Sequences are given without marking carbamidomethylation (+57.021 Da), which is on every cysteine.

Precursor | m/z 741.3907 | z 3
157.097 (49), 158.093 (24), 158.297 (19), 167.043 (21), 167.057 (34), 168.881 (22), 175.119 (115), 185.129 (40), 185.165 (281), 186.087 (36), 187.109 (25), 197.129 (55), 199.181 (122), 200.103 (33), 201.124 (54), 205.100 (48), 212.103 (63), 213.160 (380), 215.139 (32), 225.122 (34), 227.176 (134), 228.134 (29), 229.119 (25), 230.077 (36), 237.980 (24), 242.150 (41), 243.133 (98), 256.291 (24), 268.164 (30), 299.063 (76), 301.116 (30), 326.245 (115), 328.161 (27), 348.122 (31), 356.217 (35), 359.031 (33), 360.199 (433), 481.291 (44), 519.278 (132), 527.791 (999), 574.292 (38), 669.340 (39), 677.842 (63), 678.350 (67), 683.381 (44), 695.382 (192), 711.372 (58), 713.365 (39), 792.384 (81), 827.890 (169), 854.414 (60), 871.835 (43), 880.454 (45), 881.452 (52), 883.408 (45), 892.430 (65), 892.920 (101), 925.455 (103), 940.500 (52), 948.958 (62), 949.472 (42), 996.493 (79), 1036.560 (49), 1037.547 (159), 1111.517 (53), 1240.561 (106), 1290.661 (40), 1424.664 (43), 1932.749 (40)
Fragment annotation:
175.119  y1
360.199  y3
574.292  y5
527.791  y9²⁺
677.842  y12²⁺
792.384  y15²⁺
827.890  y16²⁺
892.430  y17²⁺
948.958  y18²⁺
213.160  b2
326.245  b3
158.093  y1-NH3
713.365  y6-NH3
940.500  y8-NH3
1036.560  y9-H2O
1037.547  y9-NH3
519.278  y9-NH3²⁺
669.340  y12-NH3²⁺
883.408  y17-H2O²⁺
996.493  y19-H2O²⁺
185.165  a2
186.087  internal NA
199.181  internal LL-CO
212.103  internal PN
215.139  internal LE-CO
225.122  internal LE-H2O
227.176  internal LL
228.134  internal NL
230.077  internal DN
243.133  internal LE
301.116  internal DNA
356.217  internal LLE
481.291  internal PNLR
695.382  internal PNLRVD
678.350  y12²⁺ 13C
ID: VLLLEAGGDNADPNLRVDGQR
Match confidence: 0.99
Molecular formula: C93H156N30O33 | Error: +2.3 ppm | Explained intensity: 74% | Bond coverage: 10 of 20 | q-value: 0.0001 | From protein: Pyranose dehydrogenase 3 (MMYC01_204230, A0A175WA90) | Residues: 32-52
Probably mixed in: LQEDAAGAEQFFR (2+, m/z 741.35): b2 242.150, y7 854.414, y8 925.455, y10 1111.517, y11 1240.561

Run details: The specimen is from Madurella mycetomatis. Sample details: strain: MM55; material: mycelia; treatment: iron limitation; time: 7 days; medium: iron-deplete yeast nitrogen base with glucose and glutamine, pH 6.5; extract: SDS lysate, FASP tryptic digest. Proteolytic enzyme: trypsin. The instrument in this experiment was Q Exactive; ions were fragmented by HCD.